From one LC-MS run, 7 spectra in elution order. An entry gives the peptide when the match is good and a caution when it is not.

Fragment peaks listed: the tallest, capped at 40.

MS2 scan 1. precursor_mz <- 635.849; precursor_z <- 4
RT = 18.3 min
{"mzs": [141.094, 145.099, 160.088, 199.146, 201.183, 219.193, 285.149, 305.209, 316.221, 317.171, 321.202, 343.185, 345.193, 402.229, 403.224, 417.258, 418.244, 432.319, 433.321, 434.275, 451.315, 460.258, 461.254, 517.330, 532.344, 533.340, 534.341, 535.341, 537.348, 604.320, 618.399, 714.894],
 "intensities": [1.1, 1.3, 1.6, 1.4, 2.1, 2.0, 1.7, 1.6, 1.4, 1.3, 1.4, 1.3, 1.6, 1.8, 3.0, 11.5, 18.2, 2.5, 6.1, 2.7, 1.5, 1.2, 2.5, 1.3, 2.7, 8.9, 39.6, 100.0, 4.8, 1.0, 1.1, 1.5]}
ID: [iTRAQ8plex]-AESTSSEK[iTRAQ8plex]PSTSTSTK[iTRAQ8plex] [40%]
Ion assignments: 451.315 y1, 714.894 b8++, 535.341 y2-NH3

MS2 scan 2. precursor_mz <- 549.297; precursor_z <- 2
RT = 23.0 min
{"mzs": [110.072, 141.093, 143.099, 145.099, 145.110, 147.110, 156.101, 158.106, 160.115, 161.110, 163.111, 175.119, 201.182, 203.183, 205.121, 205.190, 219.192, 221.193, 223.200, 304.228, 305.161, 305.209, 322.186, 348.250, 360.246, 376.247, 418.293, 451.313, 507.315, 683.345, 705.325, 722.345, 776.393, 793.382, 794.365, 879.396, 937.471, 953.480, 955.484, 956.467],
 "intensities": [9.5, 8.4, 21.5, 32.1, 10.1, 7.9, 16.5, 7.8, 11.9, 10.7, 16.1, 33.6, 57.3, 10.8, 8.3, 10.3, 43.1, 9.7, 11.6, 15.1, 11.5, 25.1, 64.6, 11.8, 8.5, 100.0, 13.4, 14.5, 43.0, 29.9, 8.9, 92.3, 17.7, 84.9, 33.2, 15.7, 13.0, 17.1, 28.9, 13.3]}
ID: no peptide assigned

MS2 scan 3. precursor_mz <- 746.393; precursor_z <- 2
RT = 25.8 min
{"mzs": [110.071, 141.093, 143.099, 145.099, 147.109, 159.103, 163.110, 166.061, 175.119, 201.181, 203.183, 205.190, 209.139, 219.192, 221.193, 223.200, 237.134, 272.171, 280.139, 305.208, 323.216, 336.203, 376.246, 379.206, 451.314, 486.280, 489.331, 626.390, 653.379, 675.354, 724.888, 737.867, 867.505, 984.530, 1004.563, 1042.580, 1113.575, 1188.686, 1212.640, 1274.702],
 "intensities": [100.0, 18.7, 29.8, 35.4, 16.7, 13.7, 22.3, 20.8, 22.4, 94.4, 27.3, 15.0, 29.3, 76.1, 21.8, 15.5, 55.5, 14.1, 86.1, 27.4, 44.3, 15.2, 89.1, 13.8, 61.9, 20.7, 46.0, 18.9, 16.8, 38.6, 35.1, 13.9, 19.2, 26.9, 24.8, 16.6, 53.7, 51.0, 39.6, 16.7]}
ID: no reliable match

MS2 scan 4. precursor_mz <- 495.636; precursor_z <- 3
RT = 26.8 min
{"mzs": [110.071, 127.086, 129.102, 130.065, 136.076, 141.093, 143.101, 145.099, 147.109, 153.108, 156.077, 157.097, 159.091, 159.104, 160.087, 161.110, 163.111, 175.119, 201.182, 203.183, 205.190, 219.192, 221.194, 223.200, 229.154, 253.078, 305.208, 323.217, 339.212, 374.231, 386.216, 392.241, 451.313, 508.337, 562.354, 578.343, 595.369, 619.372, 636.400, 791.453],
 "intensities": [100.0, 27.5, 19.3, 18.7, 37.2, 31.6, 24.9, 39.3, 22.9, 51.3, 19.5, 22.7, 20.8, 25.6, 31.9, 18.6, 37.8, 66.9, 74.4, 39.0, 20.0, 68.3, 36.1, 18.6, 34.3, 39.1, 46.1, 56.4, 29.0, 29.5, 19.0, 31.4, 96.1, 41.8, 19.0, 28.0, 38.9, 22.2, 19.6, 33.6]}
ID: [iTRAQ8plex]-SSVVGGVSGK[iTRAQ8plex] [85%]
Modified residues: an iTRAQ 8-plex tag on the N-terminus and an iTRAQ 8-plex tag on K10 | Theoretical neutral mass: 1483.8820 Da
Ion assignments: 451.313 y1, 508.337 y2, 595.369 y3, 392.241 b1, 578.343 b3, 791.453 b6, 339.212 y4-NH3++

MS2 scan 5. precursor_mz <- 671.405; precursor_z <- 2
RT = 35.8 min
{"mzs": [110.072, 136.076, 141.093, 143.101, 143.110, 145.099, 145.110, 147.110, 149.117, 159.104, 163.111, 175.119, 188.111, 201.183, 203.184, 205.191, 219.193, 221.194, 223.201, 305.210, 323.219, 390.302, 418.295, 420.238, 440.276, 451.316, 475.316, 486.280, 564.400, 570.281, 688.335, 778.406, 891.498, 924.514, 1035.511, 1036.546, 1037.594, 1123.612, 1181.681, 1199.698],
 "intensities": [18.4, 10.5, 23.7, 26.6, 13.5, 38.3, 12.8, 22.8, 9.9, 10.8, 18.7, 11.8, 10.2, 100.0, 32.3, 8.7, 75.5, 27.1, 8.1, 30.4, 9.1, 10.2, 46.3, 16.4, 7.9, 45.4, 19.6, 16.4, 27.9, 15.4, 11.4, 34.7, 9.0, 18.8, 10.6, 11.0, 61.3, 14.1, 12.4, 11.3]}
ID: [iTRAQ8plex]-AVMGDLK[iTRAQ8plex] [30%]
Ion assignments: 451.316 y1, 564.400 y2, 475.316 b2, 778.406 b5, 891.498 b6, 305.210 intact tag

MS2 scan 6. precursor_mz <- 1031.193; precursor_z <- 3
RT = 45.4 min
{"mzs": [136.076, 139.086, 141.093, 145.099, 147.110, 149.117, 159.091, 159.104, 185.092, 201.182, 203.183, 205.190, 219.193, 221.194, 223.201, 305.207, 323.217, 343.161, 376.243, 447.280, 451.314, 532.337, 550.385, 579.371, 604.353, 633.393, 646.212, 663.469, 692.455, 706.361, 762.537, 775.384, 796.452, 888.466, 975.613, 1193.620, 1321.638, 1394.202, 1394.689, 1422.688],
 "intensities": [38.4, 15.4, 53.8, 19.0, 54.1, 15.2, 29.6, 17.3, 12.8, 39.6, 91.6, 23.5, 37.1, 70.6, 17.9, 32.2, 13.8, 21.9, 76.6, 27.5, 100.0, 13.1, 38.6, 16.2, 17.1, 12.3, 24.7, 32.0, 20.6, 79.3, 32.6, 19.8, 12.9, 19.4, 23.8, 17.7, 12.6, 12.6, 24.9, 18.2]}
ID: [iTRAQ8plex]-NLTYTC[Carbamidomethyl]TYTPSC[Carbamidomethyl]EGDYVVIVK[iTRAQ8plex] [90%]
Modified residues: an iTRAQ 8-plex tag on the N-terminus, carbamidomethylation on C6, carbamidomethylation on C12 and an iTRAQ 8-plex tag on K21 | Theoretical neutral mass: 3090.5503 Da
Ion assignments: 451.314 y1, 550.385 y2, 663.469 y3, 762.537 y4, 532.337 b2, 633.393 b3, 796.452 b4, 1321.638 b8, 1422.688 b9, 1394.689 a9, 646.212 internal PSC[Carbamidomethyl]EGD, 136.076 immonium Y

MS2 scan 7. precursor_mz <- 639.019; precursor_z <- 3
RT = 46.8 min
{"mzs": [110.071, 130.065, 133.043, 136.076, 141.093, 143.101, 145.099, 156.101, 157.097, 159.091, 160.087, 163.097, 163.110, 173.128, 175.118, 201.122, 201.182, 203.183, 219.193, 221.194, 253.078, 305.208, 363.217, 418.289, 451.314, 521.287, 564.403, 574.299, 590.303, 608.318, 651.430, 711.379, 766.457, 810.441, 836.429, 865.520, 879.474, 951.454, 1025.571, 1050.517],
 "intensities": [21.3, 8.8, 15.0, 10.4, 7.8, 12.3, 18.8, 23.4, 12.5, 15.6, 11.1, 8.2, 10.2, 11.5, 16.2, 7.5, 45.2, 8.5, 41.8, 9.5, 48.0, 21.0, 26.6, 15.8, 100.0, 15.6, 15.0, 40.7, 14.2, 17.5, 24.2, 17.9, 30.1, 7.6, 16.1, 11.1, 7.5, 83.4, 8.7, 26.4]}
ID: [iTRAQ8plex]-SESLDDVVDSIK[iTRAQ8plex] [99%]
Modified residues: an iTRAQ 8-plex tag on the N-terminus and an iTRAQ 8-plex tag on K12 | Theoretical neutral mass: 1914.0407 Da
Ion assignments: 451.314 y1, 564.403 y2, 651.430 y3, 766.457 y4, 865.520 y5, 521.287 b2, 608.318 b3, 836.429 b5, 951.454 b6, 1050.517 b7, 590.303 b3-H2O, 173.128 internal SL-CO, 201.122 internal SL

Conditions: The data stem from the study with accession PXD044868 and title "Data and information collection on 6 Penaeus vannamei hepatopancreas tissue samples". The sample analysed here came from Penaeus vannamei. Sample conditions: material: hepatopancreas; treatment: white spot syndrome virus infection; time: 12 h post infection. The digest was prepared with trypsin. Spectra were acquired on Q Exactive HF.